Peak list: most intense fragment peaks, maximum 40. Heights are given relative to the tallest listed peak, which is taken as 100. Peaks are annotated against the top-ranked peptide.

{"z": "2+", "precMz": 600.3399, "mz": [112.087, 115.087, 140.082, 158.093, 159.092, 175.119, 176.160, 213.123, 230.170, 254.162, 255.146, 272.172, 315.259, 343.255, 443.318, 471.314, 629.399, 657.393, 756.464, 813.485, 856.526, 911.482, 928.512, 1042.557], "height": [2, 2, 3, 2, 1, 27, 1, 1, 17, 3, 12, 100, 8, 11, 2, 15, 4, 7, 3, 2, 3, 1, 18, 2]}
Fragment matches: 175.119 is y1 +R; 272.172 is y2 +P; 343.255 is b1 +[TMT6plex]-I; 471.314 is b2 +Q; 657.393 is b3 +W; 756.464 is b4 +V; 813.485 is b5 +G; 928.512 is b6 +D; 158.093 is y1-NH3; 254.162 is y2-H2O; 255.146 is y2-NH3; 911.482 is b6-NH3; 315.259 is a1; 443.318 is a2; 629.399 is a3; 112.087 is Imm-R-NH3; 159.092 is Imm-W; 230.170 is cleaved tag
Potential peptides:
#1 [TMT6plex]-IQWVGDPR 0.99
Modified residues: a TMT 6/10/11-plex tag on the N-terminus
Chemical formula: C52[13C]4H87N14[15N]O14
Error: -0.7 ppm
Bond coverage: 7 of 7
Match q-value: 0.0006
Source protein: Myelin protein P0 (Mpz, P27573)
Residues: 99-106
Taxon: Mus musculus
Observed mass: 1198.665 Da
Order taken from the database: none

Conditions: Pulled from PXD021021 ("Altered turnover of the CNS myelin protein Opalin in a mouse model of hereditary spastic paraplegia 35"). Sample from Mus musculus. The study asks how loss of fatty acid 2-hydroxylase (FA2H), the cause of spastic paraplegia 35, changes the protein make-up of central nervous system myelin. Brain myelin from wild-type and FA2H knockout mice aged 6, 13 and 17 months was compared by TMT-labelled quantitative proteomics. Recorded for this sample: material: brain myelin; mixed conditions: wild type and FA2H knockout at 6, 13 and 17 months. Enzyme used for proteolysis: trypsin. Recorded on LTQ Orbitrap Velos. Peaks come from MaxQuant's processed lists, in which most multiply charged fragments are given as 1+.